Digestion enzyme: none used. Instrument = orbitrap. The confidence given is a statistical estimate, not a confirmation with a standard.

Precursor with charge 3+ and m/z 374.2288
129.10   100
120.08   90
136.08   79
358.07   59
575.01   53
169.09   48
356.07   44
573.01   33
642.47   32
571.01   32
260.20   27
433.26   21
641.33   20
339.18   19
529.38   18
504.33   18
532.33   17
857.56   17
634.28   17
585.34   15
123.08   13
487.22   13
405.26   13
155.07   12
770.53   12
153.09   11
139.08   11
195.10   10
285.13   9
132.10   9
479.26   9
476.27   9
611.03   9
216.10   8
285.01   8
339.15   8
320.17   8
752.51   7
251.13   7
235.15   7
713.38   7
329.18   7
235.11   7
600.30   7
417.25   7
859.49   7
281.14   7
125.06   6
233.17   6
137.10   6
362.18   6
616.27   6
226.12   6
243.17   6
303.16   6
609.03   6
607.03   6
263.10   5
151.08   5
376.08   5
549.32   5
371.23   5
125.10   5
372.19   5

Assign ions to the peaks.
| m/z | ion |
|---|---|
| 132.10 | y1 |
| 136.08 | immonium Y |
| 243.17 | y2-NH3 |
| 260.20 | y2 |
| 320.17 | b2 |
| 371.23 | y3-H2O |
| 405.26 | a3 |
| 433.26 | b3 |
| 476.27 | y4 |
| 504.33 | a4 |
| 532.33 | b4 |

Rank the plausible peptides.
RYLVISEKL, 0.99

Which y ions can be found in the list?
y1, y2 and y4.

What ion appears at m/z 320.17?
At m/z 320.17 the ion is b2, which denotes the first 2 residues (RY), charge 1+.

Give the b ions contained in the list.
b2, b3 and b4.

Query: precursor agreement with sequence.
Theoretical m/z 374.2290; mass error -0.6 ppm.